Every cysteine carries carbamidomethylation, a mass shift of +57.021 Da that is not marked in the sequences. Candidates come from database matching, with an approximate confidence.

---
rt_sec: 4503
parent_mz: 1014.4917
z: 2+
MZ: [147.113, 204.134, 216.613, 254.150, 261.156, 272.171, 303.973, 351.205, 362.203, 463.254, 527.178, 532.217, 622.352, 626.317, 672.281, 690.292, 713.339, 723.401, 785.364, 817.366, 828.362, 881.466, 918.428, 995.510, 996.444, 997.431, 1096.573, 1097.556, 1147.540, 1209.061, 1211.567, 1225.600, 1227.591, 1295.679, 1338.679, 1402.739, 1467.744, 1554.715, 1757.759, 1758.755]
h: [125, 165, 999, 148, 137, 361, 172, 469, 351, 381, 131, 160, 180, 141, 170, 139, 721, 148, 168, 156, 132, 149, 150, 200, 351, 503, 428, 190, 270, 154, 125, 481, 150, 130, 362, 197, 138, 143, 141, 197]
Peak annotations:
- y12, 1225.600
- y3, 351.205
- y11, 1096.573
- y13, 1338.679
- y10, 995.510
- y6, 622.352
- b7-H2O, 672.281
- b8-H2O, 785.364
- y2, 204.134
- y9, 881.466
- y7, 723.401
- b3-H2O, 254.150
- b7, 690.292
- y14, 1467.744
- y1, 147.113
Best hit: GTLSDSEIETNSATSAIFGK
Probability correct: 0.99
Precursor mass error: -0.3 ppm
Backbone bonds with an ion: 11 of 19
Observed mass: 2026.969 Da

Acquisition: Sample organism: Bos taurus. Conditions of this sample: material: hypothalamic arcuate nucleus. The protease used was trypsin. Instrument: Q Exactive HF (fragmentation by HCD).